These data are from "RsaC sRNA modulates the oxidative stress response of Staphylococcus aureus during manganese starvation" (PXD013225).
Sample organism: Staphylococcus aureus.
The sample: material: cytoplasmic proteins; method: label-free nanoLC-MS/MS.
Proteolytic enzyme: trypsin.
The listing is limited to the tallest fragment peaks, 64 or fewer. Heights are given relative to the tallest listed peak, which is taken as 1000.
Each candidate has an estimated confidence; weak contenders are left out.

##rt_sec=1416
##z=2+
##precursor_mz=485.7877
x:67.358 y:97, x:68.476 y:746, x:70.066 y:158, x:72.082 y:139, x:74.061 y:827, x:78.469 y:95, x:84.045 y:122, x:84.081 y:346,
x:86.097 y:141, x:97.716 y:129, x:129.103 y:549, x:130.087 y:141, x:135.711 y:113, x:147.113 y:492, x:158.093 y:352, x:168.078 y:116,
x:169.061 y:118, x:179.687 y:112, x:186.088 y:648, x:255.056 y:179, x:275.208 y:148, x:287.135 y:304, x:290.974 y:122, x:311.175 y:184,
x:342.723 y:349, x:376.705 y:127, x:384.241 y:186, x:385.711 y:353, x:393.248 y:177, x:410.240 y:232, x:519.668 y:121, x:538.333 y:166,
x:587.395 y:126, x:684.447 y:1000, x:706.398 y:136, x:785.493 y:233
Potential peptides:
#1 NATPGGVVKK (high)
Modifications: none
Chemical formula: C42H75N13O13
Calculated mass: 969.5607 Da
Bonds covered: 5 of 9
Protein match: Large ribosomal subunit protein uL14 (rplN, Q99S31)
Species: Staphylococcus aureus
Precursor neutral mass: 969.561 Da
Residues the ladder does not order: N1-A2, G5-V8
What each peak is:
ion	m/z
y1 +K	147.113
y2 +K	275.208
y6	587.395
y7 +P	684.447
y7(2+)	342.723
y8 +T	785.493
y8(2+)	393.248
b2 +NA	186.088
b3 +T	287.135
y1-18	129.103
y1-17	130.087
y8-18(2+)	384.241
b2-18	168.078
b2-17	169.061
a2	158.093
int(PGGVV)	410.240
int(PGGVVK)	538.333
imm P	70.066
imm V	72.082
imm T	74.061
imm K-17	84.081